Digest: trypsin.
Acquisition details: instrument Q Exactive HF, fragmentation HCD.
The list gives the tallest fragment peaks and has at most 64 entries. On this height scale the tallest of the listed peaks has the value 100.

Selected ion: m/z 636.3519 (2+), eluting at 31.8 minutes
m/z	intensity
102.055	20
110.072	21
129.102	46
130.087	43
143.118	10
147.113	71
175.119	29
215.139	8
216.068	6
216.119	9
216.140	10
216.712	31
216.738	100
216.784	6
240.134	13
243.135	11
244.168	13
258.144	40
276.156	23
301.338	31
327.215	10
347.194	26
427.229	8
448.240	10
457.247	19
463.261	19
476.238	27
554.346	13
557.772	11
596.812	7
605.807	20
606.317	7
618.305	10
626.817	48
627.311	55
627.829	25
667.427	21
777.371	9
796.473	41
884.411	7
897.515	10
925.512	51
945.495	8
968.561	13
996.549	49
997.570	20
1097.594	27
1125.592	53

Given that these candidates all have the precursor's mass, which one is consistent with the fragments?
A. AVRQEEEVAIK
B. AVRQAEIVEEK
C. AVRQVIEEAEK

The answer is C. Matched b and y ions per candidate: 4 for A, 6 for B and 13 for C.

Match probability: 0.99
Ions assigned:
* 102.055 = imm E
* 129.102 = y1-H2O+
* 130.087 = y1-NH3+
* 143.118 = a2+
* 147.113 = y1+
* 215.139 = internal IE-CO
* 243.135 = internal IE
* 258.144 = y2-H2O+
* 276.156 = y2+
* 327.215 = b3+
* 347.194 = y3+
* 463.261 = b8++
* 476.238 = y4+
* 554.346 = b5+
* 667.427 = b6+
* 796.473 = b7+
* 897.515 = a8+
* 925.512 = b8+
* 945.495 = y8+
* 968.561 = a9+
* 996.549 = b9+
* 1097.594 = a10+
* 1125.592 = b10+